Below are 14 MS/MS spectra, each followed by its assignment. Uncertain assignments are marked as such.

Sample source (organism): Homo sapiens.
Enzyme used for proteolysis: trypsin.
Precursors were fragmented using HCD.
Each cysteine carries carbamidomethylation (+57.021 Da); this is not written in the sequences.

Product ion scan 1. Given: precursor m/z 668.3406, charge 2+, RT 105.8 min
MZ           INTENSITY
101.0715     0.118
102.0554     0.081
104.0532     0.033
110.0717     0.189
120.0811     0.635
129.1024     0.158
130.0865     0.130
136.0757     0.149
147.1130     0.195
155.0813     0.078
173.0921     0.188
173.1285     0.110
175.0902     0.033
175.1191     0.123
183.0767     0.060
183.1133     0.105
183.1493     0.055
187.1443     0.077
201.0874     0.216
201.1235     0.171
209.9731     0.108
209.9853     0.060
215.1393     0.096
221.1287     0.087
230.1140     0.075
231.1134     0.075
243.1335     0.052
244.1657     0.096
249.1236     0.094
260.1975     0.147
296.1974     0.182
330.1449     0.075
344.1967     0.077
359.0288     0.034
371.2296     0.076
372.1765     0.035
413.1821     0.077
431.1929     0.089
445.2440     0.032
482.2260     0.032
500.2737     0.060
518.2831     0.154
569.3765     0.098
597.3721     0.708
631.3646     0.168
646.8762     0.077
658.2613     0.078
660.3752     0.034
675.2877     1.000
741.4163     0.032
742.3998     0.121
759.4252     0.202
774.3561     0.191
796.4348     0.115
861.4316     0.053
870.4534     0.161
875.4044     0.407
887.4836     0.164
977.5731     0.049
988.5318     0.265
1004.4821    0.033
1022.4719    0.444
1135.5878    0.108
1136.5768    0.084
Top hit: Q(+0.98)AFTQQIEELK, strong, 90%
Fragment matches:
120.0811,imm(F)
988.5318,y8
201.0874,b2
759.4252,y6
147.1130,y1
173.0921,a2
631.3646,y5
887.4836,y7
870.4534,y7-NH3
129.1024,y1-H2O
518.2831,y4
260.1975,y2
130.0865,y1-NH3
742.3998,y6-NH3
101.0715,imm(Q)
431.1929,b4-H2O
102.0554,a1
371.2296,y3-H2O
330.1449,b3-H2O
183.0767,b2-H2O
500.2737,y4-H2O
372.1765,int IEE
741.4163,y6-H2O

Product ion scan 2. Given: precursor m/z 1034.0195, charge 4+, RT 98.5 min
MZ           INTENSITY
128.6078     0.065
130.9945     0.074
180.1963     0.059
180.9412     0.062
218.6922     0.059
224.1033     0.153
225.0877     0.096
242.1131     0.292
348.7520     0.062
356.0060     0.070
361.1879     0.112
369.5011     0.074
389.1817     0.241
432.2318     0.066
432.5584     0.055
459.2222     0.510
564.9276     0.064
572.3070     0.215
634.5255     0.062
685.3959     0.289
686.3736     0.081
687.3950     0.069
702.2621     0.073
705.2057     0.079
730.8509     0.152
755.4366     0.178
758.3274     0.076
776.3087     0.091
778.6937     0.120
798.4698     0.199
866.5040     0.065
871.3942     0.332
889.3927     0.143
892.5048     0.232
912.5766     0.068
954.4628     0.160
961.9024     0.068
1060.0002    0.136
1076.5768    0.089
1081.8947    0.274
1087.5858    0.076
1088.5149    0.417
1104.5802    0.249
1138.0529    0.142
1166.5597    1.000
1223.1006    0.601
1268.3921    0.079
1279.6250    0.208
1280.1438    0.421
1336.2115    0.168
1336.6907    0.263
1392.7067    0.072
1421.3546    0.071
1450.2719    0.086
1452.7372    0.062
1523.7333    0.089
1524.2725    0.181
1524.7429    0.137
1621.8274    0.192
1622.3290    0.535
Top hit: (+43.01)-QAFQGDSIPVFDLLILGVGPDGHTCSLFPDHPLLQER selected as M+1, moderate, 75%; alternatively (+43.01)-Q(+0.98)AFQGDSIPVFDLLILGVGPDGHTCSLFPDHPLLQER, very weak, 5%
A deamidated peptide is hard to tell from a heavier isotope of the unmodified one.
Fragment matches for the first candidate:
1166.5597,y21²⁺
1223.1006,y22²⁺
1622.3290,y29²⁺ M+1
459.2222,int PVFD
1088.5149,y19²⁺
685.3959,int PVFDLL
1104.5802,y9
892.5048,y7
572.3070,int PVFDL
1279.6250,y23²⁺
1621.8274,y29²⁺
755.4366,y6
1336.2115,y24²⁺
1138.0529,y20²⁺
1060.0002,y18²⁺
1392.7067,y25²⁺

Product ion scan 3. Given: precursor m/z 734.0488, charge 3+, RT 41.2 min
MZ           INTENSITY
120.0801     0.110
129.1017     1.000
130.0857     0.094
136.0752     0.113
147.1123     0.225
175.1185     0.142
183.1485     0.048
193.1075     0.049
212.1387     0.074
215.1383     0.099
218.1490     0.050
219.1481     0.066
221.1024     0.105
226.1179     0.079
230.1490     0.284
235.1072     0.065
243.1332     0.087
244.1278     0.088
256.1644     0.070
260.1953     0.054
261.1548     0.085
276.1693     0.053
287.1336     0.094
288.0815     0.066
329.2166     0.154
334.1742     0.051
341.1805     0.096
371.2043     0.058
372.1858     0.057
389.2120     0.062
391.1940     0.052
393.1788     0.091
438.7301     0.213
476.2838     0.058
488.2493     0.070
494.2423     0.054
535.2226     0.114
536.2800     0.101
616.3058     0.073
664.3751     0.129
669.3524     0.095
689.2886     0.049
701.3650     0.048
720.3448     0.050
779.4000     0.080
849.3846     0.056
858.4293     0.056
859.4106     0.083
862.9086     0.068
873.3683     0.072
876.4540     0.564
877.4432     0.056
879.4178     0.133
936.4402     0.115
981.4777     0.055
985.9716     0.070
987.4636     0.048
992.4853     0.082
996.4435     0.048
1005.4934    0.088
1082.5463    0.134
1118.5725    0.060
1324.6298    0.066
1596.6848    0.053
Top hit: TKVFKDFSELEPDKFQNK, very strong, 99%
Fragment matches:
129.1017,y1-H2O
876.4540,y7
230.1490,b2
147.1123,y1
438.7301,y7²⁺
329.2166,b3
1082.5463,b9
664.3751,y5
120.0801,imm(F)
536.2800,y4
341.1805,int PDK
130.0857,y1-NH3
1005.4934,y8
244.1278,y2-NH3
261.1548,y2
779.4000,y6
212.1387,b2-H2O
616.3058,int PDKFQ
488.2493,int PDKF
389.2120,y3
1118.5725,y9
371.2043,y3-H2O
476.2838,b4
372.1858,y3-NH3
494.2423,y8-H2O²⁺
391.1940,int FKD

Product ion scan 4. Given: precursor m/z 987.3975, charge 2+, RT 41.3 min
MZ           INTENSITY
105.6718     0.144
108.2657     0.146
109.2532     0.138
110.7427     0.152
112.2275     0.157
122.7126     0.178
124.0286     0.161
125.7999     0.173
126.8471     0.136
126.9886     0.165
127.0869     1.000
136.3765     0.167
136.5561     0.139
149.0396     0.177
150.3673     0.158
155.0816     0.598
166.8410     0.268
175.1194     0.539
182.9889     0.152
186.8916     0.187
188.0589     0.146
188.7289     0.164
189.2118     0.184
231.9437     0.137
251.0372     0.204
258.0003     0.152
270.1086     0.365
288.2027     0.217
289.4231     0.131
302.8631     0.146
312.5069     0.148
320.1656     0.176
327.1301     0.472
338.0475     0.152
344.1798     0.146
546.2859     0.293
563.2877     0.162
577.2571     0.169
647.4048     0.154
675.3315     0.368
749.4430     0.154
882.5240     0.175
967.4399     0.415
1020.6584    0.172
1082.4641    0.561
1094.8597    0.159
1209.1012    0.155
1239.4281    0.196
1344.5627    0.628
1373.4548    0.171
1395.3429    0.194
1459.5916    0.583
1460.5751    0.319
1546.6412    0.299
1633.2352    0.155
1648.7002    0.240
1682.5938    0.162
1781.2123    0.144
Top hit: GPGDTSN(+0.98)FDDYEEEEIR, very strong, 99%
Fragment matches:
127.0869,a2
1344.5627,y10
155.0816,b2
1459.5916,y11
1082.4641,y8
175.1194,y1
327.1301,b4
967.4399,y7
675.3315,y5
270.1086,int PGD
546.2859,y4
288.2027,y2

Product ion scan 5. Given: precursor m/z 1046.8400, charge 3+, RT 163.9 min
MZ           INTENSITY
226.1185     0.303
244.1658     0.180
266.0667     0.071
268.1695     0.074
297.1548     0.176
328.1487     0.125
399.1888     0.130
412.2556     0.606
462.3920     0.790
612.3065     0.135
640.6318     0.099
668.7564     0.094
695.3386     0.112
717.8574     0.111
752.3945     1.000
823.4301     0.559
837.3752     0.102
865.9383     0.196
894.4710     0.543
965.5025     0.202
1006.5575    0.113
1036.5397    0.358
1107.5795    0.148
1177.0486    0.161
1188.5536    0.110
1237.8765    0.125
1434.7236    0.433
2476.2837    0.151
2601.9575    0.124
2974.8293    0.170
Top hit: (+43.01)-SEAGEATTTTTTTLPQAPTEAAAAAPQDPAPK, strong, 90%
Fragment matches:
752.3945,y7
412.2556,y4
823.4301,y8
894.4710,y9
1434.7236,y15
1036.5397,y11
226.1185,int PQ
965.5025,y10
865.9383,y18²⁺
244.1658,y2
297.1548,int PQA
1107.5795,y12
399.1888,int APTE
328.1487,int PTE

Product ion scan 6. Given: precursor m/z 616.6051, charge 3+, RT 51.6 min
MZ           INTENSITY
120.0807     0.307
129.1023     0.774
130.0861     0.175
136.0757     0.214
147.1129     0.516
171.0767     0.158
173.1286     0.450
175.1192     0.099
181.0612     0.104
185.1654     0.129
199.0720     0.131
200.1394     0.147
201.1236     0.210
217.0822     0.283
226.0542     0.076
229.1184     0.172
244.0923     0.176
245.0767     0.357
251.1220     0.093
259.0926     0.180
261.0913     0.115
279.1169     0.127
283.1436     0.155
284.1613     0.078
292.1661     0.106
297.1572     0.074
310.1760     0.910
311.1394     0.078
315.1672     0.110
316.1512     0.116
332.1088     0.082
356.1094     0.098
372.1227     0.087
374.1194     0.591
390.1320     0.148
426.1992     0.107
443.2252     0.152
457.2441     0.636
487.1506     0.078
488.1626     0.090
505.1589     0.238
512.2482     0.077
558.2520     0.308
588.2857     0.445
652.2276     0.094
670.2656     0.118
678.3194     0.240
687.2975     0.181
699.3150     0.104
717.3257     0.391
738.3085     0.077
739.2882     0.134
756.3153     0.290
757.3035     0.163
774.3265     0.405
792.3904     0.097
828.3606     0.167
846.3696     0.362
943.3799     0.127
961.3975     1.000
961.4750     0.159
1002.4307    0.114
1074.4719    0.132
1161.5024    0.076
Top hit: AKDQN(+0.98)ESLDEEMFYK, strong, 90%; alternatively AKDQ(+0.98)NESLDEEMFYK, very weak, 10%
The doubt is over which residue is modified.
Fragment matches for the first candidate:
961.3975,y7
310.1760,y2
129.1023,y1-H2O
457.2441,y3
374.1194,int DEE
147.1129,y1
173.1286,int SL-CO
588.2857,y4
774.3265,b7
717.3257,y5
846.3696,y6
245.0767,int N(+0.98)E
558.2520,b5
120.0807,imm(F)
756.3153,b7-H2O
217.0822,int ES
505.1589,int DEEM
136.0757,imm(Y)
201.1236,int SL
687.2975,b6
259.0926,int EE
244.0923,int DQ
130.0861,y1-NH3
229.1184,int LD
828.3606,y6-H2O
757.3035,b7-NH3
283.1436,int FY-CO
443.2252,b4
390.1320,int EEM
200.1394,b2
1074.4719,y8
199.0720,int ES-H2O
943.3799,y7-H2O
279.1169,int MF
670.2656,b6-NH3
316.1512,int SLD
261.0913,int EM
1002.4307,b9
315.1672,b3
426.1992,b4-NH3
292.1661,y2-H2O
699.3150,y5-H2O
356.1094,int DEE-H2O
251.1220,int MF-CO
488.1626,int DQN(+0.98)E
372.1227,int EEM-H2O
332.1088,int N(+0.98)ES
311.1394,int FY
297.1572,b3-H2O

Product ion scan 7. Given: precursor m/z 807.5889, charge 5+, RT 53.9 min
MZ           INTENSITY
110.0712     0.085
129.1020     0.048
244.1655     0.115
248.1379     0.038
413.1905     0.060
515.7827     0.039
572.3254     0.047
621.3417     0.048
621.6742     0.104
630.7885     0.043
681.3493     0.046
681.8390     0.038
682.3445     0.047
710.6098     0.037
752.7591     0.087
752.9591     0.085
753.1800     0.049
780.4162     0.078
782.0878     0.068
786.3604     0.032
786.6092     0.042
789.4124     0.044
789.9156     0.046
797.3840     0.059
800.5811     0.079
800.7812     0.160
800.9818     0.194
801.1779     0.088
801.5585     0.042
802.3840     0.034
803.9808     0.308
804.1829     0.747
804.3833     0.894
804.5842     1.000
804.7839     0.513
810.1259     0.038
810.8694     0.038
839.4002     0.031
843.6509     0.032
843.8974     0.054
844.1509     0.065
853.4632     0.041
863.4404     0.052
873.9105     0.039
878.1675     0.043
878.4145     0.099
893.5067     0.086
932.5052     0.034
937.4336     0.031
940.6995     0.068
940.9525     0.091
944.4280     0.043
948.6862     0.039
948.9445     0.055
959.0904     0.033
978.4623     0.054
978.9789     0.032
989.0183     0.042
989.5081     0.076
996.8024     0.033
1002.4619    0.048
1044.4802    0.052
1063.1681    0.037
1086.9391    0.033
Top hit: QFHLHWGSSDDHGSEHTVDGVKYAAELHLVHWNPK, strong, 90%
Fragment matches:
804.5842,precursor-NH3⁵⁺ M+2
804.3833,precursor-NH3⁵⁺ M+1
804.1829,precursor-NH3⁵⁺
804.7839,precursor-NH3⁵⁺ M+3
803.9808,precursor-H2O⁵⁺
244.1655,y2
621.6742,y16³⁺ M+1
893.5067,y7
110.0712,imm(H)
780.4162,y6
413.1905,b3
129.1020,y1-H2O
621.3417,y16³⁺
572.3254,y9²⁺
789.9156,y13²⁺ M+1
681.3493,y5
789.4124,y13²⁺
989.0183,y17²⁺
853.4632,y14²⁺
515.7827,y8²⁺
248.1379,a2

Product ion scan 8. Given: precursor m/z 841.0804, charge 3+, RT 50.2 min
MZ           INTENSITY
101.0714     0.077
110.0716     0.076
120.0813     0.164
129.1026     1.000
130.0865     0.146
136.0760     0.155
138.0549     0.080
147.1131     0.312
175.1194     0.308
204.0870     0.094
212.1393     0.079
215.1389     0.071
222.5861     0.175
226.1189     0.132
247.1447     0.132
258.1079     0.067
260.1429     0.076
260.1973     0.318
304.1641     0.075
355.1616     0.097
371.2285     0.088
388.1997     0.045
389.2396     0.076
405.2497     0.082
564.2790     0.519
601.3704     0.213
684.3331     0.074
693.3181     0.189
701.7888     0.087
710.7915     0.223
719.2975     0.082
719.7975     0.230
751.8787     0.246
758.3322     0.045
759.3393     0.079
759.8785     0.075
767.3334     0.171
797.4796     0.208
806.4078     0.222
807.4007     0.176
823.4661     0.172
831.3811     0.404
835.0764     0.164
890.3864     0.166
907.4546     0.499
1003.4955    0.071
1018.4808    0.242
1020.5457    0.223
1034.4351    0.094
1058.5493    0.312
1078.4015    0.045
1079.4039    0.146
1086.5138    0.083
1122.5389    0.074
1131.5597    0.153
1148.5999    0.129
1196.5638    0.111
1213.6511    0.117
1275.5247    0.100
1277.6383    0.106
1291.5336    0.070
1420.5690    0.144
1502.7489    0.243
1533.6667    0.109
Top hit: KMQQENMKPQEQLTLEPYER selected as M+1, strong, 90%
Fragment matches:
564.2790,y4
907.4546,y7
175.1194,y1
751.8787,y12²⁺
1502.7489,y12
1018.4808,b8
1020.5457,y8
806.4078,y6
693.3181,y5
807.4007,b13²⁺
890.3864,b7
835.0764,precursor-NH3³⁺
136.0760,imm(Y)
1131.5597,y9-NH3
1148.5999,y9
1196.5638,y19²⁺
1277.6383,y10
355.1616,int PQE
759.3393,b6
101.0714,imm(Q)
260.1429,b2
304.1641,y2
1122.5389,y18-NH3²⁺
1003.4955,y8-NH3
388.1997,b3

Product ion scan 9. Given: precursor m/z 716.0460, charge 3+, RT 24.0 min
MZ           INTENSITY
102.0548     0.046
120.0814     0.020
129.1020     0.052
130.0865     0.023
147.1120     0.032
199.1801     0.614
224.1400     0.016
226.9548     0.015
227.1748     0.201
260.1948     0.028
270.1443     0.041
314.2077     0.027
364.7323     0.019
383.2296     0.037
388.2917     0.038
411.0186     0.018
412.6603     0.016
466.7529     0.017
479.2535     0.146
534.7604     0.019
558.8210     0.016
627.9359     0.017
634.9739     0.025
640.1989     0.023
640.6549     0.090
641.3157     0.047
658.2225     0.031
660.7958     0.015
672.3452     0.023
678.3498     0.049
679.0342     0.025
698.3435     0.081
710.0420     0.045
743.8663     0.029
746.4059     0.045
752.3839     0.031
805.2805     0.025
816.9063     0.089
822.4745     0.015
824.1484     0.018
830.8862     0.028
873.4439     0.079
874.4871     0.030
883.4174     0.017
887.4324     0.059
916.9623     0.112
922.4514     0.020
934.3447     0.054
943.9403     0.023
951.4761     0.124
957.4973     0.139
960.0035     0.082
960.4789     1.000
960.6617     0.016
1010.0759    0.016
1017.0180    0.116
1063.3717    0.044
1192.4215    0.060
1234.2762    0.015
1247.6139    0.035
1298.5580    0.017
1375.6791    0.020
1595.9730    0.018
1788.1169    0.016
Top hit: IISSIEQKEEN(+0.98)KGGEDKLK, strong, 90%; alternatively IISSIEQ(+0.98)KEENKGGEDKLK, very weak, 5%
The doubt is over which residue is modified.
Fragment matches for the first candidate:
960.4789,y17²⁺
199.1801,a2
227.1748,b2
951.4761,y17-H2O²⁺
1017.0180,y18²⁺
916.9623,y16²⁺
640.6549,y17³⁺
816.9063,y14²⁺
873.4439,y15²⁺
129.1020,y1-H2O
678.3498,y18³⁺
102.0548,imm(E)
746.4059,y7
710.0420,precursor-H2O³⁺
388.2917,y3
383.2296,b4-H2O
1247.6139,y11
147.1120,y1
752.3839,y13²⁺
874.4871,y8
743.8663,y13-NH3²⁺
260.1948,y2
314.2077,b3
130.0865,y1-NH3
672.3452,y6-NH3

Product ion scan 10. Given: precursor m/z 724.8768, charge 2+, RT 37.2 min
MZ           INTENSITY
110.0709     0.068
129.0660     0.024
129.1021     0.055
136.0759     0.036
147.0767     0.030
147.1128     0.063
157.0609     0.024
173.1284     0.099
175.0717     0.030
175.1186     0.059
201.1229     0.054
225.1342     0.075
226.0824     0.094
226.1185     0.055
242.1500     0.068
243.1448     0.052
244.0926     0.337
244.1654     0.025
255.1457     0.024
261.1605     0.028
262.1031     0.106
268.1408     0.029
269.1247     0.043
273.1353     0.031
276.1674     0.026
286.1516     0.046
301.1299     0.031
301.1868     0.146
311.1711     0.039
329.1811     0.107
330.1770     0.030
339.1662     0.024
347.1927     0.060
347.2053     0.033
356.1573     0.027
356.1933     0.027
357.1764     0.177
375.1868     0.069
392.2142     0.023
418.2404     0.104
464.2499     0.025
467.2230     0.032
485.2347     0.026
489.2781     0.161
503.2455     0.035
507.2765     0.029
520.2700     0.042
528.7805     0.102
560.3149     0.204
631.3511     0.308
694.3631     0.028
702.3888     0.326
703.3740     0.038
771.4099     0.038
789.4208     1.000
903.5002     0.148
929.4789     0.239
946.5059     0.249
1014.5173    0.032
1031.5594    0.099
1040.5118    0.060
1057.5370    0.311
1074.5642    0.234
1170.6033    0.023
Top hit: SSSIQR(+0.98)SAAAAAATR, very strong, 99%
Fragment matches:
789.4208,y9
244.0926,b3-H2O
702.3888,y8
1057.5370,y11-NH3
631.3511,y7
946.5059,y10
929.4789,y10-NH3
1074.5642,y11
560.3149,y6
357.1764,b4-H2O
489.2781,y5
329.1811,int SIQ
262.1031,b3
418.2404,y4
528.7805,y11-H2O²⁺
173.1284,int SI-CO
375.1868,b4
242.1500,int IQ
347.1927,a4
175.1186,y1
201.1229,int SI
286.1516,int QR(+0.98)
311.1711,int SIQ-H2O
771.4099,y9-H2O
503.2455,b5
347.2053,y3
147.0767,a2
175.0717,b2
330.1770,y3-NH3
485.2347,b5-H2O
276.1674,y2
157.0609,b2-H2O

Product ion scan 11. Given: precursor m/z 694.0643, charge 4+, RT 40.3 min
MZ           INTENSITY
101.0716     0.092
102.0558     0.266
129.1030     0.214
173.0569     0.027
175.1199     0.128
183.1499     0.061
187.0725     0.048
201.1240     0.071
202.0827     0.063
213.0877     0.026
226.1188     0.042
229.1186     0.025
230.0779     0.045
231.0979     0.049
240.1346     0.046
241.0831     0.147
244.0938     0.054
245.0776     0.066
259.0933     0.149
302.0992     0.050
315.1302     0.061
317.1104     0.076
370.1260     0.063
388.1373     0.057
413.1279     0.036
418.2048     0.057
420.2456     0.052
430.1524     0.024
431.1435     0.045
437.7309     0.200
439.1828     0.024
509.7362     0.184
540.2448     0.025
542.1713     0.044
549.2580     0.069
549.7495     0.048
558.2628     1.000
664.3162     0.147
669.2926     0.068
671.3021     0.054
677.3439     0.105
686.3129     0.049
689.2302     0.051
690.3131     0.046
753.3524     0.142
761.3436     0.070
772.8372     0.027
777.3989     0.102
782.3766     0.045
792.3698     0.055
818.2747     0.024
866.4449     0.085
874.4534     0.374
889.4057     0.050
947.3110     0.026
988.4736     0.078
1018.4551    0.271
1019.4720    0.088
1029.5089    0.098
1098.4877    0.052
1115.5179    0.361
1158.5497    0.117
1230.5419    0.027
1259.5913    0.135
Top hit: QKDGQELSNDLDAQDPPEDMKQDR selected as M+1, moderate, 80%; alternatively QKDGQELSN(+0.98)DLDAQDPPEDMKQDR, very weak, 10%
A deamidated peptide is hard to tell from a heavier isotope of the unmodified one.
Fragment matches for the first candidate:
558.2628,b10²⁺
1018.4551,y8
102.0558,imm(E)
509.7362,y8²⁺
175.1199,y1
677.3439,y5
101.0716,a1
317.1104,int SND
201.1240,int LS
549.2580,y9-H2O²⁺
669.2926,b6-NH3
245.0776,int ED
202.0827,int SN
315.1302,int GQE
418.2048,y3
792.3698,y6
671.3021,y11-NH3²⁺
244.0938,int QD
1098.4877,b10-NH3
686.3129,b6
187.0725,int DA
549.7495,b10-NH3²⁺
240.1346,b2-NH3
230.0779,int ND
782.3766,b7-NH3
173.0569,int DG
772.8372,y13²⁺
1230.5419,y10
213.0877,int DP
229.1186,int DL
540.2448,b5-NH3
439.1828,int DPPE

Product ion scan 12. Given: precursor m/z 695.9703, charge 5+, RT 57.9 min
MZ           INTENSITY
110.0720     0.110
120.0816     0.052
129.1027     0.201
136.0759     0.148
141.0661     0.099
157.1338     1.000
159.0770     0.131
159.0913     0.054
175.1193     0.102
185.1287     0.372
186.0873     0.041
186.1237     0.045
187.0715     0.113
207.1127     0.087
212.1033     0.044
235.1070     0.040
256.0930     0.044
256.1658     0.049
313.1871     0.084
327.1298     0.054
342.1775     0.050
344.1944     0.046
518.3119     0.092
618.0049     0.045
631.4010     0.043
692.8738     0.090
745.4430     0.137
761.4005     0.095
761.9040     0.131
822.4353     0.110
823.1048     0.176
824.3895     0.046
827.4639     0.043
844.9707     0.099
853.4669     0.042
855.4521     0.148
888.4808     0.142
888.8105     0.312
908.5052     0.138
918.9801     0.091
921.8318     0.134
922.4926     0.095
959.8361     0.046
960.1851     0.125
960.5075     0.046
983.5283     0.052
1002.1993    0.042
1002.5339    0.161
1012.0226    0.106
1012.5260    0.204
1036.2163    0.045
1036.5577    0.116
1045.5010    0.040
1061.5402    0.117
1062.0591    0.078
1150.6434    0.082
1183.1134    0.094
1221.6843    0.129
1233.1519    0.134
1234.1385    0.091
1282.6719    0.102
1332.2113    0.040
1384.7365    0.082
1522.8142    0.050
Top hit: AIADTGANVVVTGGKVADMALHYANKYNIMLVR, very strong, 99%
Fragment matches:
157.1338,a2
185.1287,b2
888.8105,y24³⁺ M+1
1012.5260,y17²⁺ M+1
136.0759,imm(Y)
855.4521,y23³⁺
888.4808,y24³⁺
908.5052,y7
745.4430,y6
1233.1519,y22²⁺
159.0770,int TG
761.9040,y12²⁺ M+1
1221.6843,y10
1061.5402,y18²⁺
187.0715,int AD
822.4353,y22³⁺
110.0720,imm(H)
1012.0226,y17²⁺
175.1193,y1
1282.6719,y23²⁺
141.0661,int TG-H2O
761.4005,y12²⁺
518.3119,y4
918.9801,y15²⁺
692.8738,y11²⁺
207.1127,int YA-CO
313.1871,int NVV
1150.6434,y9
1384.7365,y11
342.1775,int GANV
256.1658,b3
344.1944,int TGGK
186.1237,int GK
631.4010,y5
1002.1993,y28³⁺
853.4669,y14²⁺
186.0873,int AN
1332.2113,y24²⁺
235.1070,int YA

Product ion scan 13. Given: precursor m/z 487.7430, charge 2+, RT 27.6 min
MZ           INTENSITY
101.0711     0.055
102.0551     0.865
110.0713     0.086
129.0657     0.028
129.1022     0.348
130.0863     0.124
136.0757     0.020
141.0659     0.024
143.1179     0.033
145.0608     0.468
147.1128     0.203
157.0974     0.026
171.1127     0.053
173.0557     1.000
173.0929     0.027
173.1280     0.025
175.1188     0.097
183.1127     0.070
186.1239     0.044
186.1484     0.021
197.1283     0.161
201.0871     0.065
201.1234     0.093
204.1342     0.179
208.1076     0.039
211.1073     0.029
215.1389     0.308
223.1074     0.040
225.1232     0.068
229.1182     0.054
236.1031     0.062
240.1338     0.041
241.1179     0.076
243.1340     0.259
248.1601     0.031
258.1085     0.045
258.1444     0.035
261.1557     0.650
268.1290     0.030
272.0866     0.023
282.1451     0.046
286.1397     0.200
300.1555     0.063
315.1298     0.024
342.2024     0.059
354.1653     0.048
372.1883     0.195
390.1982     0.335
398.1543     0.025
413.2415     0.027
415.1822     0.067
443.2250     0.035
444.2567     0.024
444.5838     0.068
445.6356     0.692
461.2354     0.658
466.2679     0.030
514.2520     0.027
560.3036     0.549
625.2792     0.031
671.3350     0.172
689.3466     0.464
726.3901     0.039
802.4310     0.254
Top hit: (+43.01)-ELEVAEGGK, very strong, 99%
Fragment matches:
173.0557,b1
102.0551,imm(E)
461.2354,y5
261.1557,y3
560.3036,y6
145.0608,a1
689.3466,y7
129.1022,y1-H2O
390.1982,y4
215.1389,int LE-CO
243.1340,int LE
802.4310,y8
147.1128,y1
286.1397,b2
372.1883,y4-H2O
204.1342,y2
671.3350,y7-H2O
130.0863,y1-NH3
201.1234,int EV-CO
225.1232,int LE-H2O
415.1822,b3
201.0871,int AE
300.1555,int EVA
342.2024,int LEV
229.1182,int EV
171.1127,int VA
282.1451,int EVA-H2O
258.1085,int AEG
186.1239,y2-H2O
258.1444,a2
443.2250,y5-H2O
143.1179,int VA-CO
268.1290,b2-H2O
211.1073,int EV-H2O
514.2520,b4
173.0929,int AE-CO
413.2415,int LEVA
315.1298,int AEGG

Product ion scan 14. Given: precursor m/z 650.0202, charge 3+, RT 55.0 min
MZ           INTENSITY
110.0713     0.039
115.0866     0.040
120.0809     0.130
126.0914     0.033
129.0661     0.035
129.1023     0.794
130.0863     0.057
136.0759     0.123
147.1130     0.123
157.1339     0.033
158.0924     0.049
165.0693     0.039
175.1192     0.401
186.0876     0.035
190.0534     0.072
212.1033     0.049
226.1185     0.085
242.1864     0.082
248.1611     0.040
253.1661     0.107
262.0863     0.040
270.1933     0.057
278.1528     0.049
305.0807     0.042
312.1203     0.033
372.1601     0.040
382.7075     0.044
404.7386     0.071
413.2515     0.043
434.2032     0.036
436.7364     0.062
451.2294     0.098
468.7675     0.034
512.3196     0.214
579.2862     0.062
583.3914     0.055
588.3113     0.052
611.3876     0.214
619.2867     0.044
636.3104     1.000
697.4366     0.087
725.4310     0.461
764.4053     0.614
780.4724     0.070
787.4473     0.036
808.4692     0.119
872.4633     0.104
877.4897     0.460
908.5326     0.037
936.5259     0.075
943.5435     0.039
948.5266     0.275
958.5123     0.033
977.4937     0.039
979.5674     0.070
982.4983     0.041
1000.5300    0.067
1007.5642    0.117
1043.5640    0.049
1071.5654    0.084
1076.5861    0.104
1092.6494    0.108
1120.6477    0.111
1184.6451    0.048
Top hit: LRLEVNM(+15.99)QALKGQFER, very strong, 99%
Fragment matches:
636.3104,y5
764.4053,y6
725.4310,b6
877.4897,y7
175.1192,y1
948.5266,y8
512.3196,b4
611.3876,b5
120.0809,imm(F)
808.4692,b7-CH4SO
1007.5642,b9-CH4SO
1120.6477,b10-CH4SO
253.1661,b2-NH3
872.4633,b7
1076.5861,y9
451.2294,y3
697.4366,a6
226.1185,y3²⁺
1071.5654,b9
242.1864,int LK
936.5259,b8-CH4SO
1000.5300,b8
436.7364,b7²⁺
579.2862,y4
270.1933,b2
583.3914,a5
1043.5640,a9
158.0924,y1-NH3
1184.6451,b10
619.2867,y5-NH3
382.7075,y6²⁺
262.0863,int NM(+15.99)
434.2032,y3-NH3
186.0876,int GQ